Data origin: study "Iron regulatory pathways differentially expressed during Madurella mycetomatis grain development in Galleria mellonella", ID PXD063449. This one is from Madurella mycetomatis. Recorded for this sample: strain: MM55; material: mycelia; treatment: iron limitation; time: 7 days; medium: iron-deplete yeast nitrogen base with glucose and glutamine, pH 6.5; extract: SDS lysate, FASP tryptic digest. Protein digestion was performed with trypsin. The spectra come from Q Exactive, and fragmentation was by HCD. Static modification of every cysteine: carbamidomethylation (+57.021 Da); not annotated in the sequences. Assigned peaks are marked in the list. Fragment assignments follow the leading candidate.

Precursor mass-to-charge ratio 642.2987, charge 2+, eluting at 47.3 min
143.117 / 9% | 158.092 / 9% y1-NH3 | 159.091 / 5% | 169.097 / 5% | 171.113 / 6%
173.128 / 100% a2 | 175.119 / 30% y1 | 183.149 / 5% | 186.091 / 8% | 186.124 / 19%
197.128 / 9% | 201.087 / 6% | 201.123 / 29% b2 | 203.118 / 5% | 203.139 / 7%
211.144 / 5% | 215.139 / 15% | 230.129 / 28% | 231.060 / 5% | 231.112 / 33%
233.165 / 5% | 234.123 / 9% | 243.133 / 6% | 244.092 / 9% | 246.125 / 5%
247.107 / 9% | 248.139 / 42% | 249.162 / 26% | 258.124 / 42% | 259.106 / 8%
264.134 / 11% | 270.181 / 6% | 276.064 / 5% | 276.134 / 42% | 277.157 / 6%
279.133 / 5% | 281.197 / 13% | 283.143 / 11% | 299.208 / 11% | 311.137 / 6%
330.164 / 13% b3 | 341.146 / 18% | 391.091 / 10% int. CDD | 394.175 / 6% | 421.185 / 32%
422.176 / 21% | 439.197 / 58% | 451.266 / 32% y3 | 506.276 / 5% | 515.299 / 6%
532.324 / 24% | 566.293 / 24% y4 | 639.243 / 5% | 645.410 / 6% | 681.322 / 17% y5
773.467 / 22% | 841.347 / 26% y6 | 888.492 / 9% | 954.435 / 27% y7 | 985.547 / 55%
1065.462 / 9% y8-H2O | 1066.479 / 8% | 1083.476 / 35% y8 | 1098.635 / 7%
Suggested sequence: SIELCDDYLR
Estimated confidence: confident
Modifications: only the fixed ones; Elemental formula: C54H86N14O20S; Precursor error: -2.7 ppm; Matched intensity: 33%; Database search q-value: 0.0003; Protein: ER membrane protein complex subunit 2 (MMYC01_200373, A0A175WI24); Location: 232-241; Species: Madurella mycetomatis; Measured neutral mass: 1282.583 Da; Order taken from the database: S1-I2, Y8-L9